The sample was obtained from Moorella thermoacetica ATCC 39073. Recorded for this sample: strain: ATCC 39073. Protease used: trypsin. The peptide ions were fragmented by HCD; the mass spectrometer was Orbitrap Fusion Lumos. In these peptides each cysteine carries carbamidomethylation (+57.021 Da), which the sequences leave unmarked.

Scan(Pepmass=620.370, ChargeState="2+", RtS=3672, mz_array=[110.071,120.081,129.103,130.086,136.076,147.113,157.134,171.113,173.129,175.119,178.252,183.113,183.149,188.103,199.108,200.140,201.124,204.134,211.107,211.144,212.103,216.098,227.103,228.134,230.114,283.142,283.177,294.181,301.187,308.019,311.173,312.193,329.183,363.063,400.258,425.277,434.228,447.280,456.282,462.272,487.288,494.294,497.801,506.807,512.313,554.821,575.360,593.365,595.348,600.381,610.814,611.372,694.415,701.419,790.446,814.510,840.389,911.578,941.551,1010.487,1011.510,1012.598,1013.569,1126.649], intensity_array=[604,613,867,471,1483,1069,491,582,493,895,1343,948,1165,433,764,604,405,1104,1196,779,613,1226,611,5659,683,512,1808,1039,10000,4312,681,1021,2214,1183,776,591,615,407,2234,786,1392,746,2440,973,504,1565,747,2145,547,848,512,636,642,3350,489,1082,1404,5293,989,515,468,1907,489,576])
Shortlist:
* INTPITISVPGK | 99%
Chemical formula: C56H98N14O17
Calculated monoisotopic mass: 1238.7234 Da
Intensity explained: 62%
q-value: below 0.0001
Matched peaks:
| m/z | ion |
|---|---|
| 147.113 | y(1) |
| 204.134 | y(2) |
| 301.187 | y(3) |
| 400.258 | y(4) |
| 487.288 | y(5) |
| 701.419 | y(7) |
| 814.510 | y(8) |
| 456.282 | y(9)++ |
| 1012.598 | y(10) |
| 506.807 | y(10)++ |
| 1126.649 | y(11) |
| 228.134 | b(2) |
| 329.183 | b(3) |
| 129.103 | y(1)-H2O |
| 130.086 | y(1)-NH3 |
| 283.177 | y(3)-H2O |
| 447.280 | y(9)-H2O++ |
| 497.801 | y(10)-H2O++ |
| 554.821 | y(11)-H2O++ |
| 211.107 | b(2)-NH3 |
| 311.173 | b(3)-H2O |
| 200.140 | a(2) |
| 171.113 | internal-TP-CO |
| 173.129 | internal-IS-CO |
| 183.113 | internal-IS-H2O |
| 183.149 | internal-PI-CO |
| 188.103 | internal-NT-CO |
| 199.108 | internal-TP |
| 201.124 | internal-IS |
| 211.144 | internal-PI |
| 216.098 | internal-NT |
| 294.181 | internal-TPI-H2O |
| 312.193 | internal-TPI |
| 425.277 | internal-PITI |